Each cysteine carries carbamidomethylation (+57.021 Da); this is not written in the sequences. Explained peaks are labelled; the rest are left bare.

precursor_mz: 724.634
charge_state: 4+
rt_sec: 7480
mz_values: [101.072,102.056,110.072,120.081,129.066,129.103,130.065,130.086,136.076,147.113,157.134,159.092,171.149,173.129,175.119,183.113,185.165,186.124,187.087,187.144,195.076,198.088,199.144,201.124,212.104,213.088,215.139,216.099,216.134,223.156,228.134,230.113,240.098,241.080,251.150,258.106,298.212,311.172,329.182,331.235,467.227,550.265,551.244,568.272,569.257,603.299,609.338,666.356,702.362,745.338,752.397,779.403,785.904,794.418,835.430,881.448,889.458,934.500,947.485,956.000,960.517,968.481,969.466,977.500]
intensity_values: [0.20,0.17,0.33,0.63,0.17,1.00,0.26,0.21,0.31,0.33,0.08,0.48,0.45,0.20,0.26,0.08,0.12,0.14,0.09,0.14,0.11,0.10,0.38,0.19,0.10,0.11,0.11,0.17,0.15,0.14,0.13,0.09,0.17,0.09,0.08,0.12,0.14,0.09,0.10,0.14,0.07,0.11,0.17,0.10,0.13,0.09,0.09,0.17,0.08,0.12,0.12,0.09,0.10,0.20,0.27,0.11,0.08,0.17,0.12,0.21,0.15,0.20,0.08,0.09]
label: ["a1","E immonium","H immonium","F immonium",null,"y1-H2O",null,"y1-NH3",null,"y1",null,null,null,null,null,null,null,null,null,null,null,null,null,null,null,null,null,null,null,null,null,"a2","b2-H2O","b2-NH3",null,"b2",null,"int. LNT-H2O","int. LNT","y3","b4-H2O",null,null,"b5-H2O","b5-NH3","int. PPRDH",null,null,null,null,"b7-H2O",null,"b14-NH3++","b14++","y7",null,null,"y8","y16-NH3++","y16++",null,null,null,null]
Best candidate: QELNTIASKPPRDHVFQVNNFEALK
Estimated confidence: 90%
Molecular formula: C129H203N37O39; Monoisotopic mass: 2894.5039 Da; Share of listed intensity explained: 46%; Protein match: Integrin alpha-M (ITGAM, P11215); Neutral mass: 2894.507 Da

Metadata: Organism of origin: Homo sapiens. The digest was prepared with trypsin. These are HCD spectra.